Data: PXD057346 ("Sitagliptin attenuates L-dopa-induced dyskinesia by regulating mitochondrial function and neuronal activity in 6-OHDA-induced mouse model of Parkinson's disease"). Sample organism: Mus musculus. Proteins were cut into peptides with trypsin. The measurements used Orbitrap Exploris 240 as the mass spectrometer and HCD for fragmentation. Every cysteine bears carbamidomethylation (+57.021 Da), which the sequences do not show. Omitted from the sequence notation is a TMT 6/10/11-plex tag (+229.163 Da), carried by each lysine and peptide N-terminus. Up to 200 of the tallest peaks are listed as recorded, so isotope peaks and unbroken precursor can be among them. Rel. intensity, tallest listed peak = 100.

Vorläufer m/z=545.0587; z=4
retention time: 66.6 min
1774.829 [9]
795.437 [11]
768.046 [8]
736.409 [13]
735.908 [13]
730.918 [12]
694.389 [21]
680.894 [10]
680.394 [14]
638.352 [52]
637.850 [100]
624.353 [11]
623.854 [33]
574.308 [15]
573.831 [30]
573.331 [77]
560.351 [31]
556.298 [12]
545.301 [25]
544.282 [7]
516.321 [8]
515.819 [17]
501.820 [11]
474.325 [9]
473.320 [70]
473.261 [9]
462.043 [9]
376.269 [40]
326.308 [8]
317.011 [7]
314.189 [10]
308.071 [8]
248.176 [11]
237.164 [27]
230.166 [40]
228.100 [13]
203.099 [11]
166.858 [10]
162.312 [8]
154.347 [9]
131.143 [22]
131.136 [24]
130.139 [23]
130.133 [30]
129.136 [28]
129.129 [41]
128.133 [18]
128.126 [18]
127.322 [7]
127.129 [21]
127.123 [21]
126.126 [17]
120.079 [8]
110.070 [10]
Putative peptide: WGTVKDELTESPK - confident
Theoretical neutral mass: 2176.2348 Da; Mass error: -13.4 ppm; Matched intensity: 75%; Bonds covered: 9 of 12; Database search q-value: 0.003; Source protein: SERPINE1 mRNA-binding protein 1 (Serbp1, Q9CY58); Protein positions: 224-236; Species: Mus musculus; Precursor neutral mass: 2176.206 Da; Peptide ends: one end was not made by the enzyme; Order taken from the database: W1-G2, V4-K5, T9-E10
Assigned peaks: 376.269 = y1+, 473.320 = y2+, 237.164 = y2++, 560.351 = y3+, 473.261 = b2+, 574.308 = b3+, 515.819 = b5++, 573.331 = b6++, 637.850 = b7++, 694.389 = b8++, 556.298 = b3-H2O+, 735.908 = b9-H2O++, 230.166 = intact tag, 126.126 = tag reporter, 127.123 = tag reporter, 127.129 = tag reporter, 128.126 = tag reporter, 128.133 = tag reporter, 129.129 = tag reporter, 129.136 = tag reporter, 130.133 = tag reporter, 130.139 = tag reporter, 131.136 = tag reporter, 131.143 = tag reporter, 474.325 = y2+ M+1, 516.321 = b5++ M+1, 573.831 = b6++ M+1, 638.352 = b7++ M+1, 736.409 = b9-H2O++ M+1